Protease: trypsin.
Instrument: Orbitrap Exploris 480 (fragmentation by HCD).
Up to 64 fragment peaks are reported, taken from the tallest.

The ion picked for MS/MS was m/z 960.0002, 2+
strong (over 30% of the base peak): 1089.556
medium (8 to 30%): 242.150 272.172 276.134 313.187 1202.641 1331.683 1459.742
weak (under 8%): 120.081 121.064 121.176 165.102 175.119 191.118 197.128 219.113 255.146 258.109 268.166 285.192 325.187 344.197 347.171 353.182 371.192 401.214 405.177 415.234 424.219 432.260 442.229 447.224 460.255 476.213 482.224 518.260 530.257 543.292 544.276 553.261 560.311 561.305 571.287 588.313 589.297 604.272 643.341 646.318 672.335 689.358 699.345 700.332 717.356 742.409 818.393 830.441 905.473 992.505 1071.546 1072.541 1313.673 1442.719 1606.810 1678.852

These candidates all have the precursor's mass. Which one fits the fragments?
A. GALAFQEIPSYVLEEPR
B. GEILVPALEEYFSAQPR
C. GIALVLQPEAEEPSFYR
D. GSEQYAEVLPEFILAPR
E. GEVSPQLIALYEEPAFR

Candidate A.

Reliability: 99%
Peak annotations: 120.081 [immonium F] | 175.119 [y1+] | 191.118 [int AF-CO] | 219.113 [int AF] | 242.150 [b3+] | 255.146 [y2-NH3+] | 258.109 [int QE] | 272.172 [y2+] | 276.134 [int FQ] | 285.192 [a4+] | 313.187 [b4+] | 347.171 [int AFQ] | 353.182 [int QEI-H2O] | 371.192 [int QEI] | 401.214 [y3+] | 405.177 [int FQE] | 432.260 [a5+] | 447.224 [int PSYV] | 460.255 [b5+] | 476.213 [int AFQE] | 518.260 [int FQEI] | 530.257 [y4+] | 560.311 [int PSYVL] | 571.287 [b6-NH3+] | 588.313 [b6+] | 643.341 [y5+] | 689.358 [a7+] | 699.345 [b7-H2O+] | 700.332 [b7-NH3+] | 717.356 [b7+] | 742.409 [y6+] | 830.441 [b8+] | 905.473 [y7+] | 992.505 [y8+] | 1071.546 [y9-H2O+] | 1072.541 [y9-NH3+] | 1089.556 [y9+] | 1202.641 [y10+] | 1313.673 [y11-H2O+] | 1331.683 [y11+] | 1442.719 [y12-NH3+] | 1459.742 [y12+] | 1606.810 [y13+]